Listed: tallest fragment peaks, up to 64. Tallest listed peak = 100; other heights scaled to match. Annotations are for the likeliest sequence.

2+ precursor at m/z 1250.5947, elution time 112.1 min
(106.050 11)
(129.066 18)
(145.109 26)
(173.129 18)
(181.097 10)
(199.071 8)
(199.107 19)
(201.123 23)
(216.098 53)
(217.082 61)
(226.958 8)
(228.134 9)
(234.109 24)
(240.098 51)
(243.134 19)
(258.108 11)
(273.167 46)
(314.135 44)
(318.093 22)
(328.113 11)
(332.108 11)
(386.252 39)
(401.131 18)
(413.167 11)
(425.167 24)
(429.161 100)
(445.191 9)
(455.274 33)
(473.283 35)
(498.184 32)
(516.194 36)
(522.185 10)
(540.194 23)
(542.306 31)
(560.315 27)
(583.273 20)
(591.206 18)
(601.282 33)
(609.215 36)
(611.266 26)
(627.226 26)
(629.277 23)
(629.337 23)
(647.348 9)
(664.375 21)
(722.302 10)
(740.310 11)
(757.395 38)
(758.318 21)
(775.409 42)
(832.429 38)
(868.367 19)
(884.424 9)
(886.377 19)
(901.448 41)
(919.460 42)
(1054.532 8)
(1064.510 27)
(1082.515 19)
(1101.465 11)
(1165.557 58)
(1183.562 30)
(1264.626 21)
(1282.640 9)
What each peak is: 106.050 y1 +S | 234.109 y2 +Q | 273.167 b1 +(itraq4)-Q | 386.252 b2 +L | 473.283 b3 +S | 560.315 b4 +S | 647.348 b5 +S | 775.409 b6 +Q | 832.429 b7 +G | 919.460 b8 +S | 1082.515 b9 +Y | 1183.562 b10 +T | 1282.640 b11 +V | 216.098 y2-18 | 217.082 y2-17 | 1101.465 y10-18 | 455.274 b3-18 | 542.306 b4-18 | 629.337 b5-18 | 757.395 b6-18 | 901.448 b8-18 | 1064.510 b9-18 | 1165.557 b10-18 | 1264.626 b11-18 | 1054.532 a9 | 173.129 LS-28 internal | 181.097 PT-18 internal | 199.107 PT internal | 201.123 LS internal | 228.134 VQ internal | 240.098 EQ-18 internal | 243.134 LE internal | 258.108 EQ internal | 314.135 PTD internal | 318.093 DDS internal | 332.108 TDD internal | 429.161 PTDD internal | 445.191 DSLE internal | 516.194 PTDDS internal | 629.277 PTDDSL internal | 145.109 cleaved tag
Suggested sequence: (itraq4)-QLSSSQGSYTVVQPTDDSLEQS
Certainty: 99%
Modifications: an iTRAQ 4-plex tag on the N-terminus; Formula: C101[13C]3H166N27[15N]O43; Error: +0.6 ppm; Explained intensity: 74%; Backbone bonds with an ion: 13 of 21; Source protein: FERM domain-containing protein 8 (Frmd8, Q3UFK8); Measured neutral mass: 2499.175 Da; Order not shown by the fragments: V12-E20

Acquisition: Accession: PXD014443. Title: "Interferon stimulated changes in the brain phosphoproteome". The sample derives from Mus musculus. Sample conditions: material: primary astrocytes; extract: singly phosphorylated peptides; fraction: 2. Protease: trypsin. Data were collected on Q Exactive.